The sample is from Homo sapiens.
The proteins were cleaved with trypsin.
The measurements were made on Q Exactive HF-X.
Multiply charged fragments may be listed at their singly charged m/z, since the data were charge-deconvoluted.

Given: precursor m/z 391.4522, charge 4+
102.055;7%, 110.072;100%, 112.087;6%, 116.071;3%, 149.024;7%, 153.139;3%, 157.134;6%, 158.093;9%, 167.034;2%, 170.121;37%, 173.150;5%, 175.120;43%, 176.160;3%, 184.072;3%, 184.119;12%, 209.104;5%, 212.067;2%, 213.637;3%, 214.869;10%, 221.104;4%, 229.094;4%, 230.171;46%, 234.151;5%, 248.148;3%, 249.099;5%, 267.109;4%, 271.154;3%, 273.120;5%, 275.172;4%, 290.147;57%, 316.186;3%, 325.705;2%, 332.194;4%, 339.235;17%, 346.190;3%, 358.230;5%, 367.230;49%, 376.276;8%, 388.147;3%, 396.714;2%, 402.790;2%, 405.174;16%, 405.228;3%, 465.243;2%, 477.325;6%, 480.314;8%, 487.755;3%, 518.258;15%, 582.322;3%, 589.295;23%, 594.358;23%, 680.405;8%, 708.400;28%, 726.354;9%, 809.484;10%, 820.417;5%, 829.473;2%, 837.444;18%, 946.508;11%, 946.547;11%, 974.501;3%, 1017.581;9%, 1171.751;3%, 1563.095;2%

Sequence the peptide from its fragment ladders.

Precursor: m/z 391.4522; charge: 4+; neutral mass: 1561.780 Da.

y ions read from the C-terminal end; the starting point is water plus a proton (19.018):
y1 175.120: +156.102 = R
y2 290.147: +115.027 = D
y3 405.174: +115.027 = D
y4 518.258: +113.084 = L/I
y5 589.295: +71.037 = A
y6 726.354: +137.059 = H
Last y -> MH+ (whole peptide): 836.43 = residues not identified by this step

b ladder, read from the N-terminal end, beginning with a proton (1.007):
b1 367.230: +366.223 = H with the terminal +229.16
b2 480.314: +113.084 = L/I
b3 594.358: +114.044 = N
b4 708.400: +114.042 = N
b5 837.444: +129.044 = E
b6 974.501: +137.057 = H

Answer: the peptide is (tmt)-HLNNEHALDDR, with calculated mass 1561.780 Da. Note that the steps do not separate L from I.

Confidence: high, 99%
Fragment ions: 175.120 y1 | 290.147 y2 | 405.174 y3 | 518.258 y4 | 589.295 y5 | 726.354 y6 | 367.230 b1 | 184.119 b1++ | 480.314 b2 | 594.358 b3 | 708.400 b4 | 837.444 b5 | 974.501 b6 | 487.755 b6++ | 158.093 y1-NH3 | 273.120 y2-NH3 | 388.147 y3-NH3 | 346.190 b4-NH3++ | 820.417 b5-NH3 | 339.235 a1 | 680.405 a4 | 946.508 a6 | 209.104 internal HA | 229.094 internal NN | 249.099 internal EH-H2O | 267.109 internal EH | 102.055 immonium E | 110.072 immonium H | 112.087 immonium R-NH3 | 230.171 cleaved tag